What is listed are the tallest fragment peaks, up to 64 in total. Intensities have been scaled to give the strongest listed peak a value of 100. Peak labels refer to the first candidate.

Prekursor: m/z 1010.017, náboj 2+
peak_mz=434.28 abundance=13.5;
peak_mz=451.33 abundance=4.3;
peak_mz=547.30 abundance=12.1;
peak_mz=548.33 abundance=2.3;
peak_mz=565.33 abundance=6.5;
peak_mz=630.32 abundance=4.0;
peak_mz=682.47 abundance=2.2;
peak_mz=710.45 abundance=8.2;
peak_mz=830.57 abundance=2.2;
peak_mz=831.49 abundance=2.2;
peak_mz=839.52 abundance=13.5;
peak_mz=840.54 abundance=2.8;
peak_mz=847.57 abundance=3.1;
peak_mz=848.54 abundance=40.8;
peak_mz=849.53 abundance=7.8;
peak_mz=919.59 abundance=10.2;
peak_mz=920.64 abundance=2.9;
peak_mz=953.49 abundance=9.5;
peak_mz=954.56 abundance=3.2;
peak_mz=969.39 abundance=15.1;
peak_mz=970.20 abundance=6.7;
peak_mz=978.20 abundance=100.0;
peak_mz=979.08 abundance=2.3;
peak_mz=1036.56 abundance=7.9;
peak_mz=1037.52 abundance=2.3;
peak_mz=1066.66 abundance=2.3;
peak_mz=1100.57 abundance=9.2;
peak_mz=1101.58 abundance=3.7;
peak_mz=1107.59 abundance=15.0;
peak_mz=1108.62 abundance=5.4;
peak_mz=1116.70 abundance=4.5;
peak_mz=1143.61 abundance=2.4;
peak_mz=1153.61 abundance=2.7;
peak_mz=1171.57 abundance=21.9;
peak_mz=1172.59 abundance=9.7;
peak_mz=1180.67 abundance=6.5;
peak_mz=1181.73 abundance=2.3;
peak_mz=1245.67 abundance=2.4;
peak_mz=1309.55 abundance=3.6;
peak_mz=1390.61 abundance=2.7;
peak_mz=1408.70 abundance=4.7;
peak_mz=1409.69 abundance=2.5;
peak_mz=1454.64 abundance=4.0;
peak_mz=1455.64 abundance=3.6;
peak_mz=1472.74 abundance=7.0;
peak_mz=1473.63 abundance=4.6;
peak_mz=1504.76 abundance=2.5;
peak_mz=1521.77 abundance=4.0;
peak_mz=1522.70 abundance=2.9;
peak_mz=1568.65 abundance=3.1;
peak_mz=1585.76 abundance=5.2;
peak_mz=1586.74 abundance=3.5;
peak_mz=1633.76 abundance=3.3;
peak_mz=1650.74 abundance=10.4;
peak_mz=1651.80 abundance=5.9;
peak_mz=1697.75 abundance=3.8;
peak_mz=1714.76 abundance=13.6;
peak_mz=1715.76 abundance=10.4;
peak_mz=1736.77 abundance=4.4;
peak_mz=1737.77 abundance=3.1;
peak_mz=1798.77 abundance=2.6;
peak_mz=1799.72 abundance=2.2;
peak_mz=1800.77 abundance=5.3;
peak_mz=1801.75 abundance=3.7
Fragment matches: [(848.54, "y5"), (1171.57, "b7"), (434.28, "b1"), (839.52, "b4"), (547.30, "b2"), (919.59, "y6"), (1172.59, "b7+i"), (953.49, "b5"), (1100.57, "b6"), (710.45, "b3"), (849.53, "y5+i"), (1472.74, "y10"), (1180.67, "y8"), (565.33, "y2"), (1585.76, "y11"), (1473.63, "y10+i"), (451.33, "y1"), (1101.58, "b6+i"), (1586.74, "y11+i"), (954.56, "b5+i"), (920.64, "y6+i"), (840.54, "b4+i"), (1153.61, "b7-H2O"), (1143.61, "a7"), (1181.73, "y8+i"), (1066.66, "y7"), (830.57, "y5-H2O"), (682.47, "a3")]
Matches:
- (+304.21)-EIYENM(+15.99)APGENK(+304.21) [0.99]
Elemental formula: C73[13C]14H139N21[15N]2O29S
Monoisotopic mass: 2018.0240 Da
Matched intensity: 44%
Protein: 26S proteasome non-ATPase regulatory subunit 2 (Psmd2, Q4FZT9)
Position in protein: 108-119

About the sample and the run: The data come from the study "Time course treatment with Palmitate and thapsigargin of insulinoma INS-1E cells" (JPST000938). Species sampled: Rattus rattus. Protease used: trypsin. Measured on LTQ Orbitrap Velos (CID). Fragment tolerance: 0.5 m/z.